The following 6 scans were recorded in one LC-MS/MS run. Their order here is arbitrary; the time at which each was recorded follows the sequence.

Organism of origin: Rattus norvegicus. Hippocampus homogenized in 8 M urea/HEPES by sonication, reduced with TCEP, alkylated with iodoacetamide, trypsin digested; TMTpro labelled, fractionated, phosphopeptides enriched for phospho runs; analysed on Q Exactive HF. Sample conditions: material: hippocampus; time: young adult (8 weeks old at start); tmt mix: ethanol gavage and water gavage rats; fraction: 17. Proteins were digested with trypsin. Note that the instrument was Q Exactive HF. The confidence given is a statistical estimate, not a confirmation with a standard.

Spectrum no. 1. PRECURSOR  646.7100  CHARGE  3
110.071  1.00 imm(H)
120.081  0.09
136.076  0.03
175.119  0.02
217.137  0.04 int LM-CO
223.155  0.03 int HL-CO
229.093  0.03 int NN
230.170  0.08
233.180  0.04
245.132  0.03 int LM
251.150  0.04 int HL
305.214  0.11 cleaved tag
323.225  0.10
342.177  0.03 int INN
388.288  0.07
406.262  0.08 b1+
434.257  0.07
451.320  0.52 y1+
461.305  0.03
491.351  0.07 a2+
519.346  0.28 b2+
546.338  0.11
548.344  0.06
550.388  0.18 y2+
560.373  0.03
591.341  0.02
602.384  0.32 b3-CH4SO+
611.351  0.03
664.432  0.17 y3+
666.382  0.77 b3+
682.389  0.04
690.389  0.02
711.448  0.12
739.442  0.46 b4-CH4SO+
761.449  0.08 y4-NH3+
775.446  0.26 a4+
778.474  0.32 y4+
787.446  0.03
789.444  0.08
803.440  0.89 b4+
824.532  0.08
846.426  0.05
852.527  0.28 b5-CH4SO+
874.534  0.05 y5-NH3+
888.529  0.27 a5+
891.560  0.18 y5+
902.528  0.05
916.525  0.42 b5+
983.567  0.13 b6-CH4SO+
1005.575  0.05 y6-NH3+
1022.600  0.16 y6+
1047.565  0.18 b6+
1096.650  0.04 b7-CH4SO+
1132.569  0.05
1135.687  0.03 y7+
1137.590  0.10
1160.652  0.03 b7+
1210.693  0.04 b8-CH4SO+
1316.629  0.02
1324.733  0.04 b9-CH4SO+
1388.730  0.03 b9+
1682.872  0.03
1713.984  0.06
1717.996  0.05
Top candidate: [TMTpro]-TIM[Oxidation]HLMINNVK[TMTpro], probability 99%
RT: 56.3 min

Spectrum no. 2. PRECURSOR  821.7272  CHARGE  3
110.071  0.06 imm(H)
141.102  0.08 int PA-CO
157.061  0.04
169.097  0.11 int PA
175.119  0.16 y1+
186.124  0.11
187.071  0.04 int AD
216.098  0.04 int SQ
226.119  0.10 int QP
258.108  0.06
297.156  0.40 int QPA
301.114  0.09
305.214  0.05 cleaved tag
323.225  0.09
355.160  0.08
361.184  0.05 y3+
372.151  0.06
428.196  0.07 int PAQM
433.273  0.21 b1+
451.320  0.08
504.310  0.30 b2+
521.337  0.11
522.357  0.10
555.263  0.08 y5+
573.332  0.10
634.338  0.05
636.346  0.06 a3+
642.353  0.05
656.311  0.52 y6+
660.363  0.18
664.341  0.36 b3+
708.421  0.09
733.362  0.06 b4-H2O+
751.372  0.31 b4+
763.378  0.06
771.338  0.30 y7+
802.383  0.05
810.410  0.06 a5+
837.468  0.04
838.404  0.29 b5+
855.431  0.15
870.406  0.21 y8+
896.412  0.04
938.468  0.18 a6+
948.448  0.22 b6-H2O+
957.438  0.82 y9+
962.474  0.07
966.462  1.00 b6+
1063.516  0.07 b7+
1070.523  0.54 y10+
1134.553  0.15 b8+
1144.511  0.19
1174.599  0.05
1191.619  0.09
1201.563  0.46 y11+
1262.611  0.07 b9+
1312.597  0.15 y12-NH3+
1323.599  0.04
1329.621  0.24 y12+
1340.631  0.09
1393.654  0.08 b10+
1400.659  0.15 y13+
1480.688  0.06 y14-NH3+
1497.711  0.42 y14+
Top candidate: [TMTpro]-QAC[Carbamidomethyl]SSQPAQMLSVDTGHADR, probability 99%
Apparently also in the isolation window: [TMTpro]-AEEEQAC[Carbamidomethyl]PVPQEEEEEVR, 3+, precursor 821.38. Ions: b3+ = 634.338; b4+ = 763.378; b6+ = 962.474; y9+ = 1144.511; y11+ = 1340.631
RT: 42.7 min

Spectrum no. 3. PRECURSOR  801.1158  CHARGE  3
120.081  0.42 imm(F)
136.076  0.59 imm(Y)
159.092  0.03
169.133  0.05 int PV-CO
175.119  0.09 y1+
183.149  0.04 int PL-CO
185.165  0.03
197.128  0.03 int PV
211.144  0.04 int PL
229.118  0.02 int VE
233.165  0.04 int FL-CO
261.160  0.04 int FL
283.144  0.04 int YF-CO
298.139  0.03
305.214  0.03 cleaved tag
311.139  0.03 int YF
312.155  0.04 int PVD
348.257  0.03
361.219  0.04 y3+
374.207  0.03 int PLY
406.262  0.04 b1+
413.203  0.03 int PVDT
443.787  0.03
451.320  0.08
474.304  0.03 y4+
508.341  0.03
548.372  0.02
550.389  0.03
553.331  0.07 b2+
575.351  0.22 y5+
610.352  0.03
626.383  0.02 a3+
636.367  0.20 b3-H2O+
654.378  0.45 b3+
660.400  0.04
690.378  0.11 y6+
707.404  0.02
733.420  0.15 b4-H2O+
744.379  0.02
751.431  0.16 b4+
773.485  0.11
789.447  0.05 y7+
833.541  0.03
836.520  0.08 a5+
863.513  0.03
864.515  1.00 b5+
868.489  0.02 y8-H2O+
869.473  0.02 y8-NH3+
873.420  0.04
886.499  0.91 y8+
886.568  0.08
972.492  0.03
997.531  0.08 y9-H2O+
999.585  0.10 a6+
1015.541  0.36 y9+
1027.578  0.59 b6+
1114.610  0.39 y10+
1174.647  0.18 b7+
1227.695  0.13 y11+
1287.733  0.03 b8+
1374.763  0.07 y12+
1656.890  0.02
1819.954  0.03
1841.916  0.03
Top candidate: [TMTpro]-TFTPLYFLVEPVDTLSVR, probability 99%
RT: 105.8 min

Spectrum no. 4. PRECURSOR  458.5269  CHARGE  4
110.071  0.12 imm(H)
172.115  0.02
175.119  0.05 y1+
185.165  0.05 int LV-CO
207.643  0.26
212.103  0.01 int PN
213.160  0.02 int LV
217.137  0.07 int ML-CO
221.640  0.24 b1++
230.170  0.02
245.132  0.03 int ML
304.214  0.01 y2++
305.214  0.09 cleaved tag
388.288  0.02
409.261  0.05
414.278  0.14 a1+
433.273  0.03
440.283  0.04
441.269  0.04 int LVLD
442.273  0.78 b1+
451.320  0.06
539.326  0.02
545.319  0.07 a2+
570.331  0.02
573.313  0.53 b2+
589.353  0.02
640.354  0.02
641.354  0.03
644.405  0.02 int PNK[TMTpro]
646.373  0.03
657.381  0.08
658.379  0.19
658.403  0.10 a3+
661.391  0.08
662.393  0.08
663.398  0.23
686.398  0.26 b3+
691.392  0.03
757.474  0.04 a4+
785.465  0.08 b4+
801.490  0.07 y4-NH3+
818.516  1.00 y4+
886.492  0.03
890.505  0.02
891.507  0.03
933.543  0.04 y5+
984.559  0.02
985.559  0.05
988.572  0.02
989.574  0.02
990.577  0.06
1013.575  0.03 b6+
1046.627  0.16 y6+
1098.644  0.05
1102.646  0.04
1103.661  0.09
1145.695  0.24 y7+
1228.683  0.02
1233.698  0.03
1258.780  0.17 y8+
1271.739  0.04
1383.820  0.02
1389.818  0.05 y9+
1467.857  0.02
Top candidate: [TMTpro]-HMLVLDPNK[TMTpro]R, probability 99%
RT: 43.0 min

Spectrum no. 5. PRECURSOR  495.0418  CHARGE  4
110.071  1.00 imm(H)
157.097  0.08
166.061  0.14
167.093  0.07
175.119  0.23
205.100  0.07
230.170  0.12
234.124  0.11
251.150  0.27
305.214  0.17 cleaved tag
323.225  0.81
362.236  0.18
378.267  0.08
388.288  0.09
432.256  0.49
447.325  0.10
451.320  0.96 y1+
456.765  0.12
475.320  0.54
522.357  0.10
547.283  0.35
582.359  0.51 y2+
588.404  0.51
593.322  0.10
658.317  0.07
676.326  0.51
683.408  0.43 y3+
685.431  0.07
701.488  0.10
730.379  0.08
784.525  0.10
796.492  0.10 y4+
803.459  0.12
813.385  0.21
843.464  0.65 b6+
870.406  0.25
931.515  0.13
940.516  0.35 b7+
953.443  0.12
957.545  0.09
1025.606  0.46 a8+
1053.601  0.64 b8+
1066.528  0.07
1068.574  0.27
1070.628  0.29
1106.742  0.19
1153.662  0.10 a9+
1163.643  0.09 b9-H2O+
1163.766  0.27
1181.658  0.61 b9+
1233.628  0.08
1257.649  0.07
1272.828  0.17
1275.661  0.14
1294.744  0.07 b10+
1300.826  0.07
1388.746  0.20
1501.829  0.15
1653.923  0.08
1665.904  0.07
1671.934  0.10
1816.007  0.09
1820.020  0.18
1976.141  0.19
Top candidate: [TMTpro]-IHSSGGPLQITMK[TMTpro], probability 99%
RT: 43.1 min

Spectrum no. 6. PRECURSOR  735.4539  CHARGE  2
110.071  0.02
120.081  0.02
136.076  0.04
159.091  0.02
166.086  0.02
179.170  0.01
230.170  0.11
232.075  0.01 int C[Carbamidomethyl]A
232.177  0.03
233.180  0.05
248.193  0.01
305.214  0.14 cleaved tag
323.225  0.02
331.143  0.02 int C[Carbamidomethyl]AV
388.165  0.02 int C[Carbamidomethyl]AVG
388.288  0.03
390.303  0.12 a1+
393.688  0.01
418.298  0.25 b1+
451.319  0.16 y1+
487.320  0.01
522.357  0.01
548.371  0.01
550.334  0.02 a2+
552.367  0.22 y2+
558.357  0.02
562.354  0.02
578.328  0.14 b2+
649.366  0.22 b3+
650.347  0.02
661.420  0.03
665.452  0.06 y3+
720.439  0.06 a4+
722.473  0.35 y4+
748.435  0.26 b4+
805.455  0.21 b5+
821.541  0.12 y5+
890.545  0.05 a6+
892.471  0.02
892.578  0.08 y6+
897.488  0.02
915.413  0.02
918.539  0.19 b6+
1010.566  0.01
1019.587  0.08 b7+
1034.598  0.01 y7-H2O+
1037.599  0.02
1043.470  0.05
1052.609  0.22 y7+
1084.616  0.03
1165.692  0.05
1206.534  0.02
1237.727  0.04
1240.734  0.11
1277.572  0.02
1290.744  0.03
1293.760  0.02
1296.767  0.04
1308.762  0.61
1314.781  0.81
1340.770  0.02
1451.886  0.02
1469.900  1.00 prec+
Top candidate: [TMTpro]-IC[Carbamidomethyl]AVGITK[TMTpro], probability 99%
RT: 61.5 min